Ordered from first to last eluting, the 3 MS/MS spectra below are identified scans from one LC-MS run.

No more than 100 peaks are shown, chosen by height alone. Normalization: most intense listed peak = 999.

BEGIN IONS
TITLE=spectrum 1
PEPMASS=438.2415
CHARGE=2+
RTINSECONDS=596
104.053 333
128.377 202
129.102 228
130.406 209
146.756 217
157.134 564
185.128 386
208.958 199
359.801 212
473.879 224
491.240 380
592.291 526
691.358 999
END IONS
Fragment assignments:
m/z 491.240: y5
m/z 592.291: y6 +T
m/z 691.358: y7 +V
m/z 185.128: b2 +AI
m/z 157.134: a2
m/z 104.053: immonium M
Possible sequences:
1) AIVTGGMAR: 90%
Modified residues: none
Chemical formula: C36H66N12O11S
Calculated monoisotopic mass: 874.4695 Da
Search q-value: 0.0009
Species: Eubacterium maltosivorans
Order not fixed by the main ion series: A1-I2, G5-R9

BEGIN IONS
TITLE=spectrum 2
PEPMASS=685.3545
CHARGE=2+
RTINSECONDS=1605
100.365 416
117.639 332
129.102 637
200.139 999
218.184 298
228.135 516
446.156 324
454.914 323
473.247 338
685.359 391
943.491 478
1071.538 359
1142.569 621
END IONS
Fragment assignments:
m/z 473.247: y3 +YYK
m/z 943.491: y7
m/z 1071.538: y8 +Q
m/z 1142.569: y9 +A
m/z 228.135: b2 +NL
m/z 129.102: y1-H2O
m/z 200.139: a2
m/z 685.359: parent 2+
Possible sequences:
1) NLAQVEEIYYK: 90%
Modified residues: none
Chemical formula: C63H96N14O20
Calculated monoisotopic mass: 1368.6925 Da
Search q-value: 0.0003
Species: Eubacterium maltosivorans
Order not fixed by the main ion series: N1-L2, V5-I8, Y9-K11

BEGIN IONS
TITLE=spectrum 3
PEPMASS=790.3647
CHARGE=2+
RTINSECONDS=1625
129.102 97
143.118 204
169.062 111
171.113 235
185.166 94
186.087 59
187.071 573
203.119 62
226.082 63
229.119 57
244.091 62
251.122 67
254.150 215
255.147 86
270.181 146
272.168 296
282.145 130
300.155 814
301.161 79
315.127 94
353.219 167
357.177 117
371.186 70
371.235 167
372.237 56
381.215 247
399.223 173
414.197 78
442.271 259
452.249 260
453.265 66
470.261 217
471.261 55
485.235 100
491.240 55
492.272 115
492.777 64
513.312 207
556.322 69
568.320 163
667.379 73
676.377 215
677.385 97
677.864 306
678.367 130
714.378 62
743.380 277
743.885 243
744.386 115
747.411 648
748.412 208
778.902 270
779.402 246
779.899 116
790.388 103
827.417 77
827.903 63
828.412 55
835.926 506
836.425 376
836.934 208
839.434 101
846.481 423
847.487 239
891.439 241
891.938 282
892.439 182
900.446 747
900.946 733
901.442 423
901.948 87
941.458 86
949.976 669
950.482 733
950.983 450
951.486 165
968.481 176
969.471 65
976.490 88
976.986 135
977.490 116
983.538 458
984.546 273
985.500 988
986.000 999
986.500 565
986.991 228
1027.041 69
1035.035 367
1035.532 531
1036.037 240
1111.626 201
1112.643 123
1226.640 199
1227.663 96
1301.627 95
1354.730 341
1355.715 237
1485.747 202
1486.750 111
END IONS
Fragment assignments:
m/z 272.168: y2 +PR
m/z 568.320: y6
m/z 667.379: y7 +V
m/z 839.434: y9 +GD
m/z 968.481: y10 +E
m/z 1301.627: y13 +ADF
m/z 255.147: y2-NH3
m/z 251.122: a2
Possible sequences:
1) FMADFEGDVPGAAPR: 90%
Modified residues: none
Chemical formula: C70H102N18O22S
Calculated monoisotopic mass: 1578.7137 Da
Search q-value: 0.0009
Species: Eubacterium maltosivorans
Order not fixed by the main ion series: F1-M2, A3-F5, G7-D8, P10-A13, P14-R15
Likely co-fragmented peptide: EGIVAVENAMGADKHVAYAAVPR, 3+, precursor 790.07. Ions: b2 187.071, b3 300.155, b4 399.223, b5 470.261, y5 513.312, y6 676.377, y7 747.411, y8 846.481, y9 983.538, y10 1111.626

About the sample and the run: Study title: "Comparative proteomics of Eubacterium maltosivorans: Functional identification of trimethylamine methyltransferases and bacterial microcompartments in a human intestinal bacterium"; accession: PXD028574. Taxon: Eubacterium maltosivorans. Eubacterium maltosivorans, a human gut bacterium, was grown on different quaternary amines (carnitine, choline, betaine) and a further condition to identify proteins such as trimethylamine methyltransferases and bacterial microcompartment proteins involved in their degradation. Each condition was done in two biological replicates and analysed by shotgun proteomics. Sample details: material: cells; medium: basal medium with 2.5 g/L peptone and 2.5 g/L yeast extract; treatment: carnitine; dose: 20 mM; time: late exponential phase. Proteins were digested with trypsin. How were the spectra acquired? On Orbitrap Exploris 480, using HCD.